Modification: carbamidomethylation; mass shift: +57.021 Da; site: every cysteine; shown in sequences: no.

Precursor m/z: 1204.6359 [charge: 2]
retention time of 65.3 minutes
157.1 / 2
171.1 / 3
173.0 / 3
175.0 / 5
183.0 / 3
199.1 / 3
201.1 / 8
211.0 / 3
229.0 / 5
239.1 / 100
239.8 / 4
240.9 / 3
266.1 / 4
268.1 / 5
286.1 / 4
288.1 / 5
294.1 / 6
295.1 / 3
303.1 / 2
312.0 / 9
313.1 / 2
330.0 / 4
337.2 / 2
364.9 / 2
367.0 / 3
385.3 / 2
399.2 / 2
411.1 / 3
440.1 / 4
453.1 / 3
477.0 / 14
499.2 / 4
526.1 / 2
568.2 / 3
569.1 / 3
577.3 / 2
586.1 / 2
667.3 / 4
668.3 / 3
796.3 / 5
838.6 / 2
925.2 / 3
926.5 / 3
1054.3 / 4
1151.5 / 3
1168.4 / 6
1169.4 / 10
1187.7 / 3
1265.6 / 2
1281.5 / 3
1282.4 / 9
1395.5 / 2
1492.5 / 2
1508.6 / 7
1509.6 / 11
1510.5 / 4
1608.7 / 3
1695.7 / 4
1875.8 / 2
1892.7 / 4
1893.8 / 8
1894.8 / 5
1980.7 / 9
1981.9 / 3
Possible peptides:
#1 EVTVSPTSVNLINEEEVGAHKR (confidence 99%)
PTMs: none
Chemical formula: C102H170N30O37
Explained intensity: 25%
Bonds covered: 14 of 21
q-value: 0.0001
Order taken from the database: E1-V2, V4-S5, P6-V9, N10-L11, G18-A19
Labelled peaks:
157.1 / 2 (none)
171.1 / 3 (none)
173.0 / 3 (none)
175.0 / 5 (y1)
183.0 / 3 (none)
199.1 / 3 (none)
201.1 / 8 (a2)
211.0 / 3 (b2-H2O)
229.0 / 5 (b2)
239.1 / 100 (none)
239.8 / 4 (none)
240.9 / 3 (none)
266.1 / 4 (none)
268.1 / 5 (none)
286.1 / 4 (y2-NH3)
288.1 / 5 (none)
294.1 / 6 (none)
295.1 / 3 (none)
303.1 / 2 (y2)
312.0 / 9 (b3-H2O)
313.1 / 2 (none)
330.0 / 4 (b3)
337.2 / 2 (none)
364.9 / 2 (none)
367.0 / 3 (none)
385.3 / 2 (none)
399.2 / 2 (none)
411.1 / 3 (b4-H2O)
440.1 / 4 (y3)
453.1 / 3 (none)
477.0 / 14 (none)
499.2 / 4 (none)
526.1 / 2 (none)
568.2 / 3 (y5)
569.1 / 3 (none)
577.3 / 2 (none)
586.1 / 2 (none)
667.3 / 4 (y6)
668.3 / 3 (none)
796.3 / 5 (y7)
838.6 / 2 (none)
925.2 / 3 (y8)
926.5 / 3 (none)
1054.3 / 4 (y9)
1151.5 / 3 (y10-NH3)
1168.4 / 6 (y10)
1169.4 / 10 (none)
1187.7 / 3 (none)
1265.6 / 2 (none)
1281.5 / 3 (y11)
1282.4 / 9 (none)
1395.5 / 2 (none)
1492.5 / 2 (none)
1508.6 / 7 (y13)
1509.6 / 11 (none)
1510.5 / 4 (none)
1608.7 / 3 (none)
1695.7 / 4 (none)
1875.8 / 2 (y17-NH3)
1892.7 / 4 (y17)
1893.8 / 8 (none)
1894.8 / 5 (none)
1980.7 / 9 (none)
1981.9 / 3 (none)

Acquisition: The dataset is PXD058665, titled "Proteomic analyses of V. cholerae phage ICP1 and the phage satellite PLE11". The study's record names Vibrio cholerae O1 biovar El Tor str. N16961 and Vibrio phage ICP1_2006_E. Experimental condition: strain: ICP1_2006_Dha_E deltaCRISPR deltacas2-3; material: purified ICP1 virions; genotype: PLE-negative host; treatment: infection with ICP1_2006_Dha_E deltaCRISPR deltacas2-3 at MOI 2.5. Proteolysis: trypsin. Measured on Orbitrap Fusion Lumos (HCD). The fragment scans are low resolution (about ±0.5 m/z).